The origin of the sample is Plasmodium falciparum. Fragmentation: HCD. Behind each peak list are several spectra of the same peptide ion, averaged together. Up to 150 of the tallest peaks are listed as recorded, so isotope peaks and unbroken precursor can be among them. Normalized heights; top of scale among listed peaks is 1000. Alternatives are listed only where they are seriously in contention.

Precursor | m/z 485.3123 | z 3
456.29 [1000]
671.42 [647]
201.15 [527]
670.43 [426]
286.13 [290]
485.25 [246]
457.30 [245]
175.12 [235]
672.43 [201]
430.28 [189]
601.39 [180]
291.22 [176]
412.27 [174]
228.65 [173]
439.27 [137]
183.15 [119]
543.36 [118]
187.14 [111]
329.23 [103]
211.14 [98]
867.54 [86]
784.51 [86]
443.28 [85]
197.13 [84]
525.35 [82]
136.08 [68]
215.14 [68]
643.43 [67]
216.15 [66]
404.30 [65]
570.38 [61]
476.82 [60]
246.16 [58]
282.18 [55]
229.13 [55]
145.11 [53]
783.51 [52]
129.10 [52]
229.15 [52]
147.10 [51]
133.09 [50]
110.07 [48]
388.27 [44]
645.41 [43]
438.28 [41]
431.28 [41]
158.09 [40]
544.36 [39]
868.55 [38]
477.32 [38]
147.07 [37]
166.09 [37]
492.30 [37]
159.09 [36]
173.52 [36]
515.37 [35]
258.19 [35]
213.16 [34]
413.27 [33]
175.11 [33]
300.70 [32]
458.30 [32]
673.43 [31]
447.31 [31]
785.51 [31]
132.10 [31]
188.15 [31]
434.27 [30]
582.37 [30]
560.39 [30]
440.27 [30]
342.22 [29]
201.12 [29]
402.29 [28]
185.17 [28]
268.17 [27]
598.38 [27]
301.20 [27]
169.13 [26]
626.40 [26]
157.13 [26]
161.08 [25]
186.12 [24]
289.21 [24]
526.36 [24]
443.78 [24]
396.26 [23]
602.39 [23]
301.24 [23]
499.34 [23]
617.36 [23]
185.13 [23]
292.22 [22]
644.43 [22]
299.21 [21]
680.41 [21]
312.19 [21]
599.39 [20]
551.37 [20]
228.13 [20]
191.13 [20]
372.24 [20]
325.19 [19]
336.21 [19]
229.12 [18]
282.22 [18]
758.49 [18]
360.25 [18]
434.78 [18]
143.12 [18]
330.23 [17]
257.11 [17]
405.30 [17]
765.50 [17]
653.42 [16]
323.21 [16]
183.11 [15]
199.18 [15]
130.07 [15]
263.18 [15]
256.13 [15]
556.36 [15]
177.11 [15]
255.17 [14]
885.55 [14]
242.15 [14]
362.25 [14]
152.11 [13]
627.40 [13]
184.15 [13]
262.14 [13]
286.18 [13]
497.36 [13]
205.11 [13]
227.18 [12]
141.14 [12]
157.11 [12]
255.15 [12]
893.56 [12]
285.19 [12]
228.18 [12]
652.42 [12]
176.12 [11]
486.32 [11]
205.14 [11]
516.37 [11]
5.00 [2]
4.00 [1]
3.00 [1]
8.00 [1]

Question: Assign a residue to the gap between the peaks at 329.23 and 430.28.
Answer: The gap amounts to 101.05; the matching residue is threonine (T) at residue mass 101.05.

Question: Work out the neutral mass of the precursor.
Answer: (m/z − 1.00728) × 3 = 1452.915 Da.

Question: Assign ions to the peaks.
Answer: y1 (175.12), y2 (246.16), y4 (456.29), y4++ (228.65), y5++ (285.19), y6 (670.43), y7 (783.51), b1 (216.15), b2 (329.23), b3 (430.28), b4 (543.36), b6 (671.42), b7 (784.51), b8 (885.55), y1-H2O (157.11), y1-NH3 (158.09), y2-NH3 (229.13), y3-NH3 (342.22), y4-H2O (438.28), y4-NH3 (439.27), y6-H2O (652.42), y7-H2O (765.50), y9-H2O (893.56), b3-H2O (412.27), b4-H2O (525.35), b5-H2O (582.37), b6-H2O (653.42), b8-H2O (867.54), a1 (188.15), a2 (301.24), a3 (402.29), a4 (515.37), a6 (643.43), int. AL-CO (157.13), int. LP-CO (183.15), int. AL (185.13), int. LT-CO (187.14), int. LT-H2O (197.13), int. LP (211.14), int. LT (215.14), int. LGA (242.15), int. ALT-H2O (268.17), int. PLA (282.18), int. ALT (286.18), int. TLP (312.19), intact tag (145.11), y1 isotope (176.12), int. LP-CO isotope (184.15), y4++ isotope (229.15), b2 isotope (330.23), b3-H2O isotope (413.27), b3 isotope (431.28), y4-NH3 isotope (440.27), y4 isotope (457.30), y4 2nd isotope (458.30), a4 isotope (516.37), b4-H2O isotope (526.36), b4 isotope (544.36), a6 isotope (644.43), b6 isotope (672.43), b6 2nd isotope (673.43), b7 isotope (785.51), b8-H2O isotope (868.55)

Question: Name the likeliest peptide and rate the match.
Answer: [+144.1021]-ALTLGALTLPLAR (confidence 99%)

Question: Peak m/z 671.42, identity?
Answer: The identity of the m/z 671.42 peak is b6: the first 6 residues (ALTLGA), charge 1+.

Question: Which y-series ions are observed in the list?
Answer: y1, y2, y4, y5, y6 and y7.

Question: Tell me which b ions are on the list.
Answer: b1, b2, b3, b4, b6, b7 and b8.